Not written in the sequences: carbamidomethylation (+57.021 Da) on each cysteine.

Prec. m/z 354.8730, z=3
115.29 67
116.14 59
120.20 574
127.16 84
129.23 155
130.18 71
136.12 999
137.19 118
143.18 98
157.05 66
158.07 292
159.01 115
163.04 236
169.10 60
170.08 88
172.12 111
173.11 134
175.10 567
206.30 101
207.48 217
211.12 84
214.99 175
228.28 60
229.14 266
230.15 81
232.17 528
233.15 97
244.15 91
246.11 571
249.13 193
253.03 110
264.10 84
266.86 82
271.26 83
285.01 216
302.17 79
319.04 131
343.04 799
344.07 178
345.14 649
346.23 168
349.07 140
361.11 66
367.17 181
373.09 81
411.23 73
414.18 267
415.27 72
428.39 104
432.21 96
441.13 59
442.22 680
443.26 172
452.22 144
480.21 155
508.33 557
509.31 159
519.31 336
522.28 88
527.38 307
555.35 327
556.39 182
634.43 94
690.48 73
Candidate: ARDVLYLGR (confident)
Modified residues: none; Backbone bonds with an ion: 7 of 8; Species: Methylorubrum extorquens
Ion assignments:
immonium Y 136.12
y1-18 157.05
y1-17 158.07
b3^2+ 172.12
y3^2+ 173.11
y1 175.10
b2-17 211.12
b2 228.28
y2 232.17
y5-18^2+ 302.17
b3 343.04
y3 345.14
p-18^3+ 349.07
b4 442.22
b4 13C 443.26
y4 508.33
y4 13C 509.31
b5 555.35

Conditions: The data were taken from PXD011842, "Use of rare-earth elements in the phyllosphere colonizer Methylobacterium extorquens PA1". The sample is from Methylorubrum extorquens PA1. Recorded for this sample: strain: PA1; material: bacterial cells. Proteins were cut into peptides with trypsin. Instrument: Orbitrap Fusion (fragmentation by HCD). Low-resolution MS/MS; allow 0.5 m/z on fragment masses.